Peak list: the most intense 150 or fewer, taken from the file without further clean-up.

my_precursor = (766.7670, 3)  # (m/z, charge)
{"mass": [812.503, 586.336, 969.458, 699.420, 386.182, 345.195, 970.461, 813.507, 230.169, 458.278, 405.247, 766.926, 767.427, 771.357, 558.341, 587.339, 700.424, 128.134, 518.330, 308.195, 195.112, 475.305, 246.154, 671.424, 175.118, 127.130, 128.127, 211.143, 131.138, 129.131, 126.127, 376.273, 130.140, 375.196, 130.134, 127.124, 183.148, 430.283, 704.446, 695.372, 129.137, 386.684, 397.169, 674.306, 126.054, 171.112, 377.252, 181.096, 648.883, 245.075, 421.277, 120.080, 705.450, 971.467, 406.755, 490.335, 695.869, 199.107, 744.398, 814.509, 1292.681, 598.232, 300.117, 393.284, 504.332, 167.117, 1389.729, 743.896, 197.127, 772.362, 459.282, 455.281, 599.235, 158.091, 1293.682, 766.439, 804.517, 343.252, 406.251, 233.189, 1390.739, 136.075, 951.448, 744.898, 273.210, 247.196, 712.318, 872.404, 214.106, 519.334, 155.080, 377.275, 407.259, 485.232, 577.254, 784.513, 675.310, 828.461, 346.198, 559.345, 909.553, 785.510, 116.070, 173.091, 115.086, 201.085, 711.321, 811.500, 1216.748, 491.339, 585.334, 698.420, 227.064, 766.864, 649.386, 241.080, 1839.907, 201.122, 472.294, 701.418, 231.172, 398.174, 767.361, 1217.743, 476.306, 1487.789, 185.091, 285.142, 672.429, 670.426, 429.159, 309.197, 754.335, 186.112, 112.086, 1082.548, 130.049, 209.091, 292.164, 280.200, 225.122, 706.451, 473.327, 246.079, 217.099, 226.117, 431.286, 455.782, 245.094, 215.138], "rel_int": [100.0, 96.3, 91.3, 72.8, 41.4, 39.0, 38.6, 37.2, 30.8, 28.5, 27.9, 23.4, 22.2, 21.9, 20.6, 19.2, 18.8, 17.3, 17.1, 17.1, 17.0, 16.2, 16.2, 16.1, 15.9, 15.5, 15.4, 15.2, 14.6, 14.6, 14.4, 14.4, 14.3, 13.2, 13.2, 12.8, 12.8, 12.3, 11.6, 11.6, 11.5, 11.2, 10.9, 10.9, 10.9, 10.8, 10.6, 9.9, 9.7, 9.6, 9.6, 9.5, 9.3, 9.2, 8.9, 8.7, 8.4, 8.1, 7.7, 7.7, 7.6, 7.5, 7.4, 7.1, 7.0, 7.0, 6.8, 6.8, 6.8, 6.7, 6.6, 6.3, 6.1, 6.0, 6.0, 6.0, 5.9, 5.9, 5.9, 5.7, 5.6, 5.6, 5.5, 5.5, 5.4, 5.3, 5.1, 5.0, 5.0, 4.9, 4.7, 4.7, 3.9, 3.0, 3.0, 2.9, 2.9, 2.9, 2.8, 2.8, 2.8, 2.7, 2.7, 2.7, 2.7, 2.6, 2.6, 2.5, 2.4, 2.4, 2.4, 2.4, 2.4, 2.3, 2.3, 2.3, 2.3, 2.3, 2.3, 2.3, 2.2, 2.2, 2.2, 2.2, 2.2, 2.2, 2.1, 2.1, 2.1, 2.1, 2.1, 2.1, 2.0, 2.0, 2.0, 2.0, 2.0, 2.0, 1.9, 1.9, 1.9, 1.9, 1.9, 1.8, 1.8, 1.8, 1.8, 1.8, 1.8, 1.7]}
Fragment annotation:
| m/z | ion |
|---|---|
| 175.118 | y1 |
| 246.154 | y2 |
| 375.196 | y3 |
| 577.254 | y5 |
| 674.306 | y6 |
| 771.357 | y7 |
| 386.182 | y7^2 |
| 872.404 | y8 |
| 969.458 | y9 |
| 485.232 | y9^2 |
| 1082.548 | y10 |
| 1292.681 | y12 |
| 1389.729 | y13 |
| 695.372 | y13^2 |
| 743.896 | y14^2 |
| 345.195 | b1 |
| 458.278 | b2 |
| 586.336 | b3 |
| 699.420 | b4 |
| 812.503 | b5 |
| 909.553 | b6 |
| 1216.748 | b9 |
| 158.091 | y1-17 |
| 754.335 | y7-17 |
| 951.448 | y9-18 |
| 430.283 | a2 |
| 558.341 | a3 |
| 671.424 | a4 |
| 784.513 | a5 |
| 167.117 | PP-28 internal |
| 171.112 | PT-28 internal |
| 173.091 | EA-28 internal |
| 181.096 | PT-18 internal |
| 183.148 | LP-28 internal |
| 185.091 | PS internal |
| 195.112 | PP internal |
| 199.107 | PT internal |
| 201.085 | EA internal |
| 211.143 | LP internal |
| 227.064 | DE-18 internal |
| 245.075 | DE internal |
| 292.164 | PPP internal |
| 300.117 | PSD internal |
| 308.195 | LPP internal |
| 397.169 | PPSD internal |
| 405.247 | LPPP internal |
| 421.277 | ILPP internal |
| 429.159 | PSDE internal |
| 518.330 | PPPLI internal |
| 112.086 | imm(R-17) |
| 230.169 | intact tag |
| 126.127 | reporter |
| 127.124 | reporter |
| 127.130 | reporter |
| 128.127 | reporter |
| 128.134 | reporter |
| 129.131 | reporter |
| 129.137 | reporter |
| 130.134 | reporter |
| 130.140 | reporter |
| 131.138 | reporter |
| 231.172 | intact tag isotope |
| 246.079 | DE internal isotope |
| 309.197 | LPP internal isotope |
| 346.198 | b1 isotope |
| 386.684 | y7^2 isotope |
| 398.174 | PPSD internal isotope |
| 406.251 | LPPP internal isotope |
| 431.286 | a2 isotope |
| 459.282 | b2 isotope |
| 519.334 | PPPLI internal isotope |
| 559.345 | a3 isotope |
| 587.339 | b3 isotope |
| 672.429 | a4 isotope |
| 675.310 | y6 isotope |
| 695.869 | y13^2 isotope |
| 700.424 | b4 isotope |
| 744.398 | y14^2 isotope |
| 744.898 | y14^2 2nd isotope |
| 772.362 | y7 isotope |
| 785.510 | a5 isotope |
| 813.507 | b5 isotope |
| 814.509 | b5 2nd isotope |
| 970.461 | y9 isotope |
| 971.467 | y9 2nd isotope |
| 1217.743 | b9 isotope |
| 1293.682 | y12 isotope |
| 1390.739 | y13 isotope |
Assignment: [TMT6plex]-DLQILPPPLIPTPPSDEAR
Confidence: 99%
Modified residues: a TMT 6/10/11-plex tag on the N-terminus | Elemental formula: C102[13C]4H173N24[15N]O31 | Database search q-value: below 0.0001 | Protein's organism: Rattus norvegicus | Neutral mass: 2297.279 Da | Order not fixed by the main ion series: P8-L9, S15-D16

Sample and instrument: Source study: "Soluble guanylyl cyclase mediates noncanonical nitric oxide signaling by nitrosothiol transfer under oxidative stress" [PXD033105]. Species listed for the study: Mus musculus and Rattus norvegicus. Enzyme: trypsin. Which instrument? Q Exactive HF.